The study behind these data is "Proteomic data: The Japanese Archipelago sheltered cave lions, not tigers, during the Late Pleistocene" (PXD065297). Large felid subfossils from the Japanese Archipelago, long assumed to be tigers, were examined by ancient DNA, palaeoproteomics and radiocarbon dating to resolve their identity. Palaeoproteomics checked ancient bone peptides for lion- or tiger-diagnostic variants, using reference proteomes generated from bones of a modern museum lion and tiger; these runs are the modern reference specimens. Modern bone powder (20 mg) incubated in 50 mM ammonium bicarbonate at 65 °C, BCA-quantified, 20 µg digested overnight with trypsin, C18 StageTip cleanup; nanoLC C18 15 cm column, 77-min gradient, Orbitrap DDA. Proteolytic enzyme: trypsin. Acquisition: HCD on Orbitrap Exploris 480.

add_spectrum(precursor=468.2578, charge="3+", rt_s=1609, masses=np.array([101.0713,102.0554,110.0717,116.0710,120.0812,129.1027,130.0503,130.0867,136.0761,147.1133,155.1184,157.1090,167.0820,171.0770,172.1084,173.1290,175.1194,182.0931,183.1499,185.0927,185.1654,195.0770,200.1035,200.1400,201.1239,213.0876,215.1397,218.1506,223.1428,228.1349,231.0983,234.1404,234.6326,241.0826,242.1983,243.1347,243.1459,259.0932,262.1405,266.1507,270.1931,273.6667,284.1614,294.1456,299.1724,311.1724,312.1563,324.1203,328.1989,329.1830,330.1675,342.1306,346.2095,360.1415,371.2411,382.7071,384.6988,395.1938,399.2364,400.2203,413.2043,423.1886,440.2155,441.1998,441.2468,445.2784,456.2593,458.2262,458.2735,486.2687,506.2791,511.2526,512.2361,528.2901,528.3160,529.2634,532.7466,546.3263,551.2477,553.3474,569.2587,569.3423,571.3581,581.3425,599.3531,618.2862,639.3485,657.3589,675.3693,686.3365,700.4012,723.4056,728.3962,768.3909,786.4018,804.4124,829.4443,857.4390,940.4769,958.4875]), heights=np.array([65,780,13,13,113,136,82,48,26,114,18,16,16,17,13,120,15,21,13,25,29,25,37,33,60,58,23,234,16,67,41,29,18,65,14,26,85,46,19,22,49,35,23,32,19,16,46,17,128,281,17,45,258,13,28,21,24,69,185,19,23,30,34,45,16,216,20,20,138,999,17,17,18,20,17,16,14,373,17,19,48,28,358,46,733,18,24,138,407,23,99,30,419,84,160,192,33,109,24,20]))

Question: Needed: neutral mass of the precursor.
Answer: 1401.752 Da = 3 × (m/z − 1.00728).

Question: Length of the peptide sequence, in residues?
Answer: Peptide length = 12 residues.

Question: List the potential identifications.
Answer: RLESLEETVQAK, probability 0.99

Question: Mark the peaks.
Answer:
* 101.07 = Imm-Q
* 102.06 = Imm-E
* 129.10 = y1-H2O
* 130.09 = y1-NH3
* 147.11 = y1
* 172.11 = internal QA-CO
* 200.10 = internal QA
* 200.14 = y2-H2O
* 201.12 = y2-NH3
* 213.09 = internal ET-H2O
* 215.14 = internal LE-CO
* 218.15 = y2
* 223.14 = y4(2+)
* 228.13 = internal VQ
* 231.10 = internal ET
* 234.63 = b4-H2O(2+)
* 241.08 = internal EE-H2O
* 242.20 = a2
* 243.13 = internal LE
* 259.09 = internal EE
* 270.19 = b2
* 273.67 = y5(2+)
* 299.17 = internal VQA
* 312.16 = internal LES-H2O
* 328.20 = y3-H2O
* 329.18 = y3-NH3
* 330.17 = internal LES
* 342.13 = internal EET-H2O
* 346.21 = y3
* 360.14 = internal EET
* 371.24 = a3
* 399.24 = b3
* 400.22 = internal TVQA
* 445.28 = y4
* 458.23 = internal ETVQ
* 458.27 = a4
* 486.27 = b4
* 528.32 = y5-H2O
* 546.33 = y5
* 571.36 = a5
* 581.34 = b5-H2O
* 599.35 = b5
* 657.36 = y6-H2O
* 675.37 = y6
* 700.40 = a6
* 728.40 = b6
* 786.40 = y7-H2O
* 804.41 = y7
* 829.44 = a7
* 857.44 = b7
* 940.48 = b8-H2O
* 958.49 = b8

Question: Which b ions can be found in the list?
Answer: b2, b3, b4, b5, b6, b7 and b8.

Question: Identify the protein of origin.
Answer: Coronin (CORO1A, A0A8C8XNV9, Panthera leo), residues 450 to 461; the same sequence is also encoded elsewhere (other genes: 3).